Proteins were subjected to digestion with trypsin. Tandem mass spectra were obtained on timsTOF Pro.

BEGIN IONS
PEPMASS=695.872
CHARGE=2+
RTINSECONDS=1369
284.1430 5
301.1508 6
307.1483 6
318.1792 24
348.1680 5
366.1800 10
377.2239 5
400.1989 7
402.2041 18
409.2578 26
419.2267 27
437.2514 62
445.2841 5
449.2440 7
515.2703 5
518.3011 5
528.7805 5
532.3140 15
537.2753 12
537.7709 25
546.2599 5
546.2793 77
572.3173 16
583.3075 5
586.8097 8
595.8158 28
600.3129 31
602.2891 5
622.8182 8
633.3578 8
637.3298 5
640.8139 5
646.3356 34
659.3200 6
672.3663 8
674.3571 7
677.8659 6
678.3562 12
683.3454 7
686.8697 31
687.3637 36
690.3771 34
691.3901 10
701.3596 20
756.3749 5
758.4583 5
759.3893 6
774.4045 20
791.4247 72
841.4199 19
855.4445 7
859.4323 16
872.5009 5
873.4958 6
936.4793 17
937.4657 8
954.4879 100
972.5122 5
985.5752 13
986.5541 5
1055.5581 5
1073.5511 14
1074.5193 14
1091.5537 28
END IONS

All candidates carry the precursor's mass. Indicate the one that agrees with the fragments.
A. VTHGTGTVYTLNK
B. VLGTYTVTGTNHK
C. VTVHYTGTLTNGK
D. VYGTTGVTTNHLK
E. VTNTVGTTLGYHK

C.

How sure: 99%
Matched peaks: 954.4879 (y9), 546.2793 (y10 2+), 791.4247 (y8), 437.2514 (b4), 687.3637 (parent-NH3 2+), 646.3356 (y12 2+), 690.3771 (y7), 600.3129 (b5), 686.8697 (parent-H2O 2+), 595.8158 (y11 2+), 1091.5537 (y10), 419.2267 (y4), 409.2578 (a4), 537.7709 (y10-NH3 2+), 318.1792 (y3), 774.4045 (y8-NH3), 701.3596 (b6), 841.4199 (b8-H2O), 402.2041 (y4-NH3), 936.4793 (y9-H2O), 859.4323 (b8), 572.3173 (a5), 532.3140 (y5), 1074.5193 (y10-NH3), 1073.5511 (b10), 537.2753 (b10 2+), 622.8182 (b12 2+), 937.4657 (y9-NH3), 586.8097 (y11-H2O 2+), 633.3578 (y6), 672.3663 (y7-H2O), 400.1989 (internal-VHY), 683.3454 (b6-H2O), 301.1508 (y3-NH3), 637.3298 (y12-H2O 2+), 1055.5581 (b10-H2O), 972.5122 (b9)